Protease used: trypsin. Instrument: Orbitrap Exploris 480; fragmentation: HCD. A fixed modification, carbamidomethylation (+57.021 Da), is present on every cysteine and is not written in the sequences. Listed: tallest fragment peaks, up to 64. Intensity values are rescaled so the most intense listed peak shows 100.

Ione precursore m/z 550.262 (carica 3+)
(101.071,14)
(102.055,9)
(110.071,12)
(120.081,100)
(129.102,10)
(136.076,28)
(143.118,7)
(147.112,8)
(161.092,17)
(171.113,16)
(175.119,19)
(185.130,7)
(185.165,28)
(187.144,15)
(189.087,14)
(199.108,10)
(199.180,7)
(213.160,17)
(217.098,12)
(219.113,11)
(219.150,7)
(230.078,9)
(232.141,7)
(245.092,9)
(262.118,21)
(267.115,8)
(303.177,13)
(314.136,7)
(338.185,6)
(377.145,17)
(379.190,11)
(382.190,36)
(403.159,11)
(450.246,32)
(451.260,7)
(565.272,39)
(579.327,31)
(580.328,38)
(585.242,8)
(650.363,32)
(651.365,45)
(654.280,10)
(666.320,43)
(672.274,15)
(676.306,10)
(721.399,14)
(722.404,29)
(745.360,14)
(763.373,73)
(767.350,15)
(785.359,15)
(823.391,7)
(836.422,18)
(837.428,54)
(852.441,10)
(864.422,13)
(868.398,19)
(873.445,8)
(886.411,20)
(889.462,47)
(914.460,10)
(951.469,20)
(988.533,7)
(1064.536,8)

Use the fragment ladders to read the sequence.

The precursor's neutral mass is 1647.764 Da, given m/z 550.262 and charge 3+.

From a start of water plus a proton (19.018), the y ions read from the C-terminal end:
y1 175.119: +156.101 = R
y2 232.141: +57.022 = G
y3 303.177: +71.036 = A
y4 450.246: +147.069 = F
y5 565.272: +115.026 = D
y6 666.320: +101.048 = T
y7 763.373: +97.053 = P
y8 864.422: +101.049 = T
y10 1064.536: +200.114 = a gap that may be L/I + S, or T + V (this step gives no order)
What is left from the last y ion to MH+: 584.24 = a gap of unknown composition

From the N-terminus, the b series, with one proton (1.007) as its origin:
b2 189.087: +188.080 = a gap that may be G + M, or S + T (this step gives no order)
b 585.242: +396.155 = a gap of unknown composition
b 672.274: +87.032 = S
b 785.359: +113.085 = L/I
b 886.411: +101.052 = T

Result: <gap 188.080><gap 396.155>SLTPTDFAGR, incomplete where a mass is shown. L = Leu or Ile.

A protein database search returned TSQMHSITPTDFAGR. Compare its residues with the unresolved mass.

- TS: calculated 188.080, observed 188.080
- QMH: calculated 396.158, observed 396.155
Its calculated mass is 1647.768 Da, and the precursor gives 1647.764.

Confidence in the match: 0.99
Ion assignments:
y1	175.119
y2	232.141
y3	303.177
y4	450.246
y5	565.272
y6	666.320
y7	763.373
y7 2+	382.190
y8	864.422
y10	1064.536
b2	189.087
b5	585.242
b6	672.274
b7	785.359
b8	886.411
y7-H2O	745.360
b7-H2O	767.350
b8-H2O	868.398
a2	161.092
TP-CO internal	171.113
TP internal	199.108
FA internal	219.113
PTD internal	314.136
Q immonium	101.071
H immonium	110.071
F immonium	120.081
Probably mixed in: FNDAAGALYR/2 at m/z 549.27, with b2 262.118, y2 338.185, b3 377.145, y5 579.327, y6 650.363, y7 721.399, y8 836.422